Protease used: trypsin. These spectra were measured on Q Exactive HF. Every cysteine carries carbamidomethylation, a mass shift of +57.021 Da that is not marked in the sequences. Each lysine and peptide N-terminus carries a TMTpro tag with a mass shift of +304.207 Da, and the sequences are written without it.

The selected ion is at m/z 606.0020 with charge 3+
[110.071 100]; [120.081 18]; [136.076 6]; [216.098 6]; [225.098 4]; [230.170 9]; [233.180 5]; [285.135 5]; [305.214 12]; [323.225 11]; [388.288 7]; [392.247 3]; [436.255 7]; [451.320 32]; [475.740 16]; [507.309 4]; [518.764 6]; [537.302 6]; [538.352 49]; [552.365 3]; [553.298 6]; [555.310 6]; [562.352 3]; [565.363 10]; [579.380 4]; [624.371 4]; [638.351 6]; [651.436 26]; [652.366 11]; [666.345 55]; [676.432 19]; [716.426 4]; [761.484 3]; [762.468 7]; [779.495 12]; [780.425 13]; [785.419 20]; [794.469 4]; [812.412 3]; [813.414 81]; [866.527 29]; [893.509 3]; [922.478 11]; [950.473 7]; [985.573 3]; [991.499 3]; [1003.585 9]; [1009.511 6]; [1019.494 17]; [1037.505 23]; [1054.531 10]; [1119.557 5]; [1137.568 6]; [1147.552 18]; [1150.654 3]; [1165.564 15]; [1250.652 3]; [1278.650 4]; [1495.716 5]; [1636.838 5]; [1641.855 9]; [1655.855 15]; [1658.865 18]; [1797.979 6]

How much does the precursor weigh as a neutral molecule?
Mass (neutral) 1814.984 Da, computed as (m/z − 1.00728) × 3.

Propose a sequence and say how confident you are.
MTEFHSQISK
Certainty: high

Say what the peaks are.
immonium H = 110.071, b4 = 813.414, b3 = 666.345, y2 = 538.352, y1 = 451.320, y5 = 866.527, y3 = 651.436, b6 = 1037.505, a4 = 785.419, b7-H2O = 1147.552, immonium F = 120.081, b6-H2O = 1019.494, b5(2+) = 475.740, b7 = 1165.564, y4 = 779.495, whole tag = 305.214, a5 = 922.478, y6 = 1003.585, b1 = 436.255, y4-NH3 = 762.468, b5 = 950.473, a3 = 638.351, b2 = 537.302, a7 = 1137.568, a6 = 1009.511, SQ internal = 216.098, FH internal = 285.135, HS internal = 225.098, b8 = 1278.650, y7 = 1150.654, y6-H2O = 985.573, a8 = 1250.652, y4-H2O = 761.484

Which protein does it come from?
Cytoplasmic dynein 1 heavy chain 1 (Dync1h1, P38650), residues 1137 to 1146 (not unique: other genes encoding it, 1).